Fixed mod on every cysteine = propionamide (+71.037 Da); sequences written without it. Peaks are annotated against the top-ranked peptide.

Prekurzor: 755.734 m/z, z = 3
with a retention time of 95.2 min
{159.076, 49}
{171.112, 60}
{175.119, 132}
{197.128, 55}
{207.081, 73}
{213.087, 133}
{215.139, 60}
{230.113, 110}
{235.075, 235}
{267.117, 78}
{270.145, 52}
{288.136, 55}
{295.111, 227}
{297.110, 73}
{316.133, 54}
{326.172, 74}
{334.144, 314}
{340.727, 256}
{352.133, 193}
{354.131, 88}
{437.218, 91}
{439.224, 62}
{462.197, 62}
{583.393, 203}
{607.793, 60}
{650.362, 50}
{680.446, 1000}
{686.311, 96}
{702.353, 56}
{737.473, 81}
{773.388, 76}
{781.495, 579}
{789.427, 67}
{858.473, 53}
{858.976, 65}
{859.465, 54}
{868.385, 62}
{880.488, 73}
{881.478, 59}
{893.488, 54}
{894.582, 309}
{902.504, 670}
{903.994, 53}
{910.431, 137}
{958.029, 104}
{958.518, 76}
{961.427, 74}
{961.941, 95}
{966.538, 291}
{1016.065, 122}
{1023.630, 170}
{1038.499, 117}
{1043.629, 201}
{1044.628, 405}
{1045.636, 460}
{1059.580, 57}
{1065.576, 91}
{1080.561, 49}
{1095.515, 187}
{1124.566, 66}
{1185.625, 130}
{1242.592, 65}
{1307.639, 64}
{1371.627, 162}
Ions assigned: no assignments
Rank 1: none found
Measured neutral mass: 2264.180 Da

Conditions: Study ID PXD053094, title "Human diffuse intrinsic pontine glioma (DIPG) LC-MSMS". Sample: Homo sapiens. Recorded for this sample: material: anti-Flag immunoprecipitate from whole-cell lysate; extract: Flag affinity pull-down, SDS-PAGE gel bands. Digestion enzyme: trypsin. Data were collected with HCD fragmentation on Q Exactive HF.